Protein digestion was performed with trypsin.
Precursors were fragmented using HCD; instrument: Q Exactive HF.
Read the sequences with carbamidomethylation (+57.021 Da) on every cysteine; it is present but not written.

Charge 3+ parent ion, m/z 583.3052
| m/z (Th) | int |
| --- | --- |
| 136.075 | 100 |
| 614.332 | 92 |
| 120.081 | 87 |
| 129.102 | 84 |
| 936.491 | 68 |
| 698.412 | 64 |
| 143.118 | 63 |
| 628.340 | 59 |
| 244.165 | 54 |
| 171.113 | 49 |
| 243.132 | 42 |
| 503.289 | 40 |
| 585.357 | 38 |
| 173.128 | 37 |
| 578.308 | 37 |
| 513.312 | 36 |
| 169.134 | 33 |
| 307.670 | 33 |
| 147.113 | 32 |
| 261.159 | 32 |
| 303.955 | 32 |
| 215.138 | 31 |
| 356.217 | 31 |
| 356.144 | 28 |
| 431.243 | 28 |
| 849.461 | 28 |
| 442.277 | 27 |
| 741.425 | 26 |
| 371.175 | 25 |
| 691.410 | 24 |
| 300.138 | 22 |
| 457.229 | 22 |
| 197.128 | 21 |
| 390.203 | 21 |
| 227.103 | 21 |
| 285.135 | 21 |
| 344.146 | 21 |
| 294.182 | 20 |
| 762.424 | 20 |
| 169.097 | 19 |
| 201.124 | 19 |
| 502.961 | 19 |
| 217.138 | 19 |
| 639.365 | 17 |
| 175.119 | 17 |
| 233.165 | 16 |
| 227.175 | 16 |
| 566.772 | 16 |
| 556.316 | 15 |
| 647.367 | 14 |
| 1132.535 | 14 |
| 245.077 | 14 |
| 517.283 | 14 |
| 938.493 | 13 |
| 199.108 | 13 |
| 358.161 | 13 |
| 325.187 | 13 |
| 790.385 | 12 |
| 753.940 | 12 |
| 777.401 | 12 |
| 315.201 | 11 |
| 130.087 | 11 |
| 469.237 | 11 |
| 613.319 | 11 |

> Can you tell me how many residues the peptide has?
Residue count: 15.

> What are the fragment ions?
147.11	y1
244.17	y2
315.20	y3
517.28	y5
614.33	y6
307.67	y6++
777.40	y7
1132.54	y10
566.77	y10++
243.13	b2
356.22	b3
503.29	b4
129.10	y1-H2O
130.09	y1-NH3
215.14	a2
300.14	internal-PMA
356.14	internal-PEE
371.18	internal-PMAA
390.20	internal-ELF
120.08	immonium F
136.08	immonium Y

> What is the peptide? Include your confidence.
LELFLPEEYPMAAPK
Estimated confidence: secure
Other candidates: none
Further peaks fit a co-eluting peptide: LKVDELISSAIFHFK (3+), giving y2 294.18, y3 431.24, y4 578.31, b6 698.41, y6 762.42, y7 849.46, y8 936.49